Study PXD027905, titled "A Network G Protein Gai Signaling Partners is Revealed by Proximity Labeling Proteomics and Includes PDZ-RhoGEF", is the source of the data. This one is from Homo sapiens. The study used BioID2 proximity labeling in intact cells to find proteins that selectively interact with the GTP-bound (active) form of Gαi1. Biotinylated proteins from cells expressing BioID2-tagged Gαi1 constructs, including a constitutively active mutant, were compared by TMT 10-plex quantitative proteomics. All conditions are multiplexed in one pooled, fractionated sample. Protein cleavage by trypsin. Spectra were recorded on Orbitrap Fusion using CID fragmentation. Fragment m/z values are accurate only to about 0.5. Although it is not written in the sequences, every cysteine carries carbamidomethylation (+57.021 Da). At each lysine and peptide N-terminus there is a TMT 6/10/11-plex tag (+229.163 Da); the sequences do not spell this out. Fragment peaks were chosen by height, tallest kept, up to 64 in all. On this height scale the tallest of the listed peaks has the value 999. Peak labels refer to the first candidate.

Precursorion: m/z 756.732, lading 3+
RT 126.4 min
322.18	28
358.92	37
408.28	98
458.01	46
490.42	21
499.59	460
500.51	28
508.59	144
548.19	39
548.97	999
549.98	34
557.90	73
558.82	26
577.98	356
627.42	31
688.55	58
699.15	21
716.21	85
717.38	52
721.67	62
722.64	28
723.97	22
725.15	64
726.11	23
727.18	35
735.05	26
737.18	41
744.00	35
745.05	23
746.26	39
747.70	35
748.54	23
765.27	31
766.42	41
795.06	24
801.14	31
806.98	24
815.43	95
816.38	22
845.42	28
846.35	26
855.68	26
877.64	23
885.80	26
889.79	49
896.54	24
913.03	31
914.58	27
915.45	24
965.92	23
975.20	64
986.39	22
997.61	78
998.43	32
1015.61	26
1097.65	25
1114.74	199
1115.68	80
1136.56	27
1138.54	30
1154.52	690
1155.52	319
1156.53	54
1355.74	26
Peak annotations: none
ID: no peptide assigned